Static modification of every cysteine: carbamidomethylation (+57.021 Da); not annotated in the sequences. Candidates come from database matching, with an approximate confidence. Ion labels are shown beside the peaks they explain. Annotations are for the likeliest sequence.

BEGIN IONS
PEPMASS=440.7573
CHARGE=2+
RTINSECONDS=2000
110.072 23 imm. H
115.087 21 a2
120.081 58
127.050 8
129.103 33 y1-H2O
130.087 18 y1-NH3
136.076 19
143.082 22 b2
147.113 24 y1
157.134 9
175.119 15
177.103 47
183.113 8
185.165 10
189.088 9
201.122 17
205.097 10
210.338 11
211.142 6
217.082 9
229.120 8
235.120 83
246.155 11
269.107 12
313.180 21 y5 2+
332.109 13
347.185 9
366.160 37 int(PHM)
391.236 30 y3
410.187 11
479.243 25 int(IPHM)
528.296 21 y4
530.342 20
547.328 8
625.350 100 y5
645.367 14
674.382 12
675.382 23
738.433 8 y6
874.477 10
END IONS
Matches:
1) AAIPHMIK, 99%
PTMs: none; Bonds covered: 5 of 7; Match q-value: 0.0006; Protein: NADP-dependent deshydrogenase (CD630_00650, Q18CF0); Order not fixed by the main ion series: M6-I7

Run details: The sample was obtained from Clostridioides difficile 630. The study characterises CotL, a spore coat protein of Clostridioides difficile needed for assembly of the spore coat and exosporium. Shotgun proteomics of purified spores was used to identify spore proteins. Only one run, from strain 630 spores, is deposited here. The sample: strain: 630; material: spores; extract: total spore proteins, urea 8 M. Proteolysis: trypsin. These are HCD spectra acquired on Q Exactive HF.